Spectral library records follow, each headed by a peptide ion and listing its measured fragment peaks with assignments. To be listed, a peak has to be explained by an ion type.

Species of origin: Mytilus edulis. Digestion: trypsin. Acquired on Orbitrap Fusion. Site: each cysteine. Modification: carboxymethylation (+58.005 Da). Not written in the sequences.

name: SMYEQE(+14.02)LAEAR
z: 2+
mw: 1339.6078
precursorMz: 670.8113
MZ: [136.08, 175.12, 191.09, 219.08, 246.16, 293.12, 375.20, 446.24, 559.32, 702.38, 830.44, 941.47, 959.48, 1122.55]
ab: [63, 27, 85, 32, 33, 31, 29, 44, 48, 57, 86, 17, 71, 100]
assignment: ["immonium Y", "y1", "a2", "b2", "y2", "int YE", "y3", "y4", "y5", "y6", "y7", "y8-18", "y8", "y9"]
Estimated confidence: 90%

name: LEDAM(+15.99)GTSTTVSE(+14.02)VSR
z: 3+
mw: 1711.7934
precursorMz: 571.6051
MZ: [158.09, 159.08, 175.12, 187.07, 187.11, 203.10, 205.06, 215.14, 231.10, 243.13, 245.13, 262.15, 334.11, 344.19, 358.16, 361.22, 486.27, 504.28, 512.24, 573.30, 576.24, 591.31, 670.30, 690.38, 716.30, 734.31, 791.43, 803.33, 892.48, 904.38, 979.50, 1005.43]
ab: [2, 2, 8, 2, 5, 5, 2, 20, 7, 14, 3, 7, 4, 2, 5, 17, 2, 19, 2, 3, 5, 100, 2, 35, 5, 5, 19, 4, 6, 2, 7, 4]
assignment: ["y1-17", "int GT", "y1", "int DA", "int VS", "int TT", "int M(+15.99)G", "a2", "int SE(+14.02)", "b2", "y2-17", "y2", "int DAM(+15.99)", "y3-17", "b3", "y3", "y4-18", "y4", "b5-64", "y5-18", "b5", "y5", "b7-64", "y6", "b7-18", "b7", "y7", "b8-18", "y8", "b9-18", "y9", "b10-18"]
Estimated confidence: 90%

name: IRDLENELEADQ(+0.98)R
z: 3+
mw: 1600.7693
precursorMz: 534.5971
MZ: [175.12, 244.09, 304.16, 490.23, 498.31, 601.26, 619.27, 627.35, 732.36, 741.39, 842.44, 870.44]
ab: [22, 15, 97, 48, 19, 24, 100, 45, 30, 42, 43, 87]
assignment: ["y1", "int EN", "y2", "y4", "b4", "y5-18", "y5", "b5", "y6", "b6", "a7", "b7"]
Estimated confidence: 99%